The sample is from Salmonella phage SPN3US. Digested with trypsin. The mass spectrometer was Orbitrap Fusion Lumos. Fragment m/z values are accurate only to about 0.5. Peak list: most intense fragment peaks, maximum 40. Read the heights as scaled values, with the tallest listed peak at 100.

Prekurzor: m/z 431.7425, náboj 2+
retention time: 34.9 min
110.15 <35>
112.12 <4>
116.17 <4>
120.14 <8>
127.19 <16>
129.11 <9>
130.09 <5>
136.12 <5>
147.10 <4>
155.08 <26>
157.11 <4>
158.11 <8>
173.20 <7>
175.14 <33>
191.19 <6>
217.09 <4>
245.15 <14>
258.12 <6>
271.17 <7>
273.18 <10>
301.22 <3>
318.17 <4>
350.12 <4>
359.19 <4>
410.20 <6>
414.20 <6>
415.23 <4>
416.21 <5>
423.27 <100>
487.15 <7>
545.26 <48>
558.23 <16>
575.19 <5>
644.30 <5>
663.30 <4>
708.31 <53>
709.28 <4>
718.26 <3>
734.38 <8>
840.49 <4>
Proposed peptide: [Delta:H(2)C(2)]-KYDAALR
Certainty: 90%
Mass error: -0.5 ppm
Bond coverage: 5 of 6
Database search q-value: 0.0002
Protein match: Uncharacterized protein (SPN3US_0054, G5DEE7)
Protein positions: 181-187
Marked peaks: 175.14 is y1; 359.19 is y3; 545.26 is y5; 273.18 is y5(2+); 708.31 is y6; 155.08 is b1; 318.17 is b2; 575.19 is b5; 157.11 is y1-H2O; 158.11 is y1-NH3; 271.17 is y2-NH3; 301.22 is b2-NH3; 416.21 is b3-NH3; 487.15 is b4-NH3; 558.23 is b5-NH3; 127.19 is a1; 136.12 is imm. Y; 709.28 is y6 13C